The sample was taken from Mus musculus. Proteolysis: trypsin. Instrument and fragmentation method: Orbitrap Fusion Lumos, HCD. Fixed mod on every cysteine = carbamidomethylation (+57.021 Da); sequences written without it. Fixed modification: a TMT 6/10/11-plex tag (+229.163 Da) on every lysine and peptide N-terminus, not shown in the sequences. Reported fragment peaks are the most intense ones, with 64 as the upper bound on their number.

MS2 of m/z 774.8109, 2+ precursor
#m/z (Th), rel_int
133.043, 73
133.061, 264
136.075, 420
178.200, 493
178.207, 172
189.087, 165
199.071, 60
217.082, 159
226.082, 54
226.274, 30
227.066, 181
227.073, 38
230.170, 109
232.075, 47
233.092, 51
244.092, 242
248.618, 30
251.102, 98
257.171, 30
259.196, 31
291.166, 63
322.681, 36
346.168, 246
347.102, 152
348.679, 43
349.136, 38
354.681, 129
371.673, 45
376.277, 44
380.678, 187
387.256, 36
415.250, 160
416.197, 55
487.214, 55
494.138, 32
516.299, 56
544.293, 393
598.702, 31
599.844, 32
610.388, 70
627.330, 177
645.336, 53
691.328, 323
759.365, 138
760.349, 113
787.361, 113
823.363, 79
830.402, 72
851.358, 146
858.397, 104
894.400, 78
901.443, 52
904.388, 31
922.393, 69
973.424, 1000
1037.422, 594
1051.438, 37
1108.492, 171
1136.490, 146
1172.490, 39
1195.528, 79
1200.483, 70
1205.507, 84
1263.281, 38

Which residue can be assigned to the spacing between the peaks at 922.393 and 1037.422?
It works out to 115.029, which fits aspartate (D) (residue mass 115.027).

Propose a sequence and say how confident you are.
GQEM(+15.99)CADYSEN
P(correct): 99%

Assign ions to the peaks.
{"y1": 133.061, "y3": 349.136, "b2": 415.250, "b3": 544.293, "b4": 691.328, "b5": 851.358, "b6": 922.393, "b7": 1037.422, "b8": 1200.483, "y2-H2O": 244.092, "b4-CH4SO": 627.330, "b5-CH4SO": 787.361, "b6-CH4SO": 858.397, "b6-H2O": 904.388, "b7-CH4SO": 973.424, "b8-CH4SO": 1136.490, "a1": 259.196, "a2": 387.256, "a3": 516.299, "a5": 823.363, "a6": 894.400, "a8": 1172.490, "internal-CAD": 347.102, "internal-M(+15.99)CAD": 494.138, "immonium C(cam)": 133.043, "immonium Y": 136.075, "whole tag": 230.170}